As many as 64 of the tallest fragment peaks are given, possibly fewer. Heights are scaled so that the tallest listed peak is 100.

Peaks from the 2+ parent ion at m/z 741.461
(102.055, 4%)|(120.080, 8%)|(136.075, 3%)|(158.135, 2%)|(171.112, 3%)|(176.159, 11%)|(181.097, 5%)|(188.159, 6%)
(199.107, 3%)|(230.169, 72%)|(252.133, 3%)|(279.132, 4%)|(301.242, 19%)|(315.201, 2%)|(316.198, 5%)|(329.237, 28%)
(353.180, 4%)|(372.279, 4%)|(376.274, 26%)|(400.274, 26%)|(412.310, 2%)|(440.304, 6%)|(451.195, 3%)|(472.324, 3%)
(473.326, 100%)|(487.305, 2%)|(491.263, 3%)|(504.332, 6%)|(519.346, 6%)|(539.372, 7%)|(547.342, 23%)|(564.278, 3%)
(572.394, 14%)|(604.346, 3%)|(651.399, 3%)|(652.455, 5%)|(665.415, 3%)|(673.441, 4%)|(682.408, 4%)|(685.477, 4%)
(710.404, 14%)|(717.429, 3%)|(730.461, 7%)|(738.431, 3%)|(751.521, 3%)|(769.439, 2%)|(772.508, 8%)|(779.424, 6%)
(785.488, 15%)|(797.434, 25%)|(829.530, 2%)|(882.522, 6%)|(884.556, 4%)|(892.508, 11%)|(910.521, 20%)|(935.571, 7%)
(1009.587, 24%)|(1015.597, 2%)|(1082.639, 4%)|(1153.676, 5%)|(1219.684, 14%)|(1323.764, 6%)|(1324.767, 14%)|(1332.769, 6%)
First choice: [+229.1629]-VAFYSIVPK[+229.1629] [confident, 99%]
Modified residues: a TMT 6/10/11-plex tag on the N-terminus and a TMT 6/10/11-plex tag on K9
Formula: C67[13C]8H118N12[15N]2O16
Intensity explained: 72%
Measured neutral mass: 1480.907 Da
Ion assignments: 376.274 is y1 | 473.326 is y2 | 572.394 is y3 | 685.477 is y4 | 772.508 is y5 | 935.571 is y6 | 1082.639 is y7 | 1153.676 is y8 | 329.237 is b1 | 400.274 is b2 | 547.342 is b3 | 710.404 is b4 | 797.434 is b5 | 910.521 is b6 | 1009.587 is b7 | 779.424 is b5-H2O | 892.508 is b6-H2O | 301.242 is a1 | 372.279 is a2 | 519.346 is a3 | 682.408 is a4 | 769.439 is a5 | 882.522 is a6 | 120.080 is imm. F | 136.075 is imm. Y | 230.169 is tag ion

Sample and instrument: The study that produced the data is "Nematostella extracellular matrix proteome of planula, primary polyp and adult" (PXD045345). Material from Nematostella vectensis was analysed. The sample: material: decellularized mesoglea (extracellular matrix). The proteins underwent trypsin digestion. MS used: Q Exactive.